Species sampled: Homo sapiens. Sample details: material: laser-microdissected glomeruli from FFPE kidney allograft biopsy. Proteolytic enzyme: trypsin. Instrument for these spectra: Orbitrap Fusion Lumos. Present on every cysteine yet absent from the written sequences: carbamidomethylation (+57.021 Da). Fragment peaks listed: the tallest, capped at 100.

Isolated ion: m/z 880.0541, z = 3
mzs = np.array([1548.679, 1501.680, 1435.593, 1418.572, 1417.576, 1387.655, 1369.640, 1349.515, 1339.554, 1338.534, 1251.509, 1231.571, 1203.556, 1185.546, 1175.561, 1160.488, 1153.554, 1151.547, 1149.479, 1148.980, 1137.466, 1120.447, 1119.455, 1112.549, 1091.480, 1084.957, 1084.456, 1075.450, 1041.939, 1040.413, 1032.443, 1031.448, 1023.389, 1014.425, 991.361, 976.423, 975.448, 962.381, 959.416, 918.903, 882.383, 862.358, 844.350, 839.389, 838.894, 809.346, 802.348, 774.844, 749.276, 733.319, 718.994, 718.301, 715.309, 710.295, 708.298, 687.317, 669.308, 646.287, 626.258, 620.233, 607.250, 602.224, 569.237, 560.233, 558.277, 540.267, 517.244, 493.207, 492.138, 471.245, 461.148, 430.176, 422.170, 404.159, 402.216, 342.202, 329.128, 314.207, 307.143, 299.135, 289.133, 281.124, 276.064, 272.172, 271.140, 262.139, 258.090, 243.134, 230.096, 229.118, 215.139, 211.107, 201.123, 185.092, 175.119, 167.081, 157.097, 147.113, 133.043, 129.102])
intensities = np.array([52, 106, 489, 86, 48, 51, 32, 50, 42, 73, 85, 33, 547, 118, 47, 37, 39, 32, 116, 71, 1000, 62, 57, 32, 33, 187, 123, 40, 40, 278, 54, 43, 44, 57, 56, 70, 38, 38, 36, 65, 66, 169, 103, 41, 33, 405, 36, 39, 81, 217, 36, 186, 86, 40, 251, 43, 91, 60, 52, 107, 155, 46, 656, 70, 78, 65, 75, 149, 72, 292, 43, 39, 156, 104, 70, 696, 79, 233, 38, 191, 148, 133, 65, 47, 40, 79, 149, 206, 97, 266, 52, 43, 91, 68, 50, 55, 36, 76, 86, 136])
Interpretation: [Formyl]-SLLESEDCKLPSNPCATTNACDK
Confidence: 0.75
Lower-ranked matches: S[Formyl]LLESEDCKLPSNPCATTNACDK - 0.15
From protein: Keratin, type I cuticular Ha3-I (KRT33A, O76009) | Protein positions: 358-380 | Species: Homo sapiens
Fragment matches (best match): y1-H2O = 129.102, immonium C(cam) = 133.043, y1 = 147.113, internal-PS-CO = 157.097, internal-PS-H2O = 167.081, internal-PS = 185.092, a2 = 201.123, b2-H2O = 211.107, internal-LE-CO = 215.139, b2 = 229.118, internal-PC-CO = 230.096, internal-LE = 243.134, internal-PC = 258.090, y2 = 262.139, internal-DC = 276.064, internal-PSN-H2O = 281.124, internal-CK = 289.133, internal-PSN = 299.135, a3 = 314.207, internal-PCA = 329.128, b3 = 342.202, internal-CKL = 402.216, y3-H2O = 404.159, y3 = 422.170, internal-PCAT = 430.176, internal-ESED = 461.148, b4 = 471.245, internal-SEDC = 492.138, y4 = 493.207, internal-DCKL = 517.244, b5-H2O = 540.267, b5 = 558.277, y10-H2O^2 = 560.233, y10^2 = 569.237, y5 = 607.250, y11^2 = 626.258, b6-H2O = 669.308, b6 = 687.317, y6 = 708.298, y13^2 = 718.301, y14^2 = 774.844, b7 = 802.348, y7 = 809.346, y15^2 = 838.894, y15^2 M+1 = 839.389, y16^2 = 918.903, b8 = 962.381, y17^2 = 976.423, y9-NH3 = 1023.389, y9 = 1040.413, y19-H2O^2 = 1075.450, y19^2 = 1084.456, y19^2 M+1 = 1084.957, y10-H2O = 1119.455, y10-NH3 = 1120.447, y10 = 1137.466, y20^2 = 1148.980, y20^2 M+1 = 1149.479, a10 = 1175.561, b10-H2O = 1185.546, b10 = 1203.556, y11 = 1251.509, y12 = 1338.534, b12-H2O = 1369.640, y13-H2O = 1417.576, y13-NH3 = 1418.572, y13 = 1435.593, b13 = 1501.680, y14 = 1548.679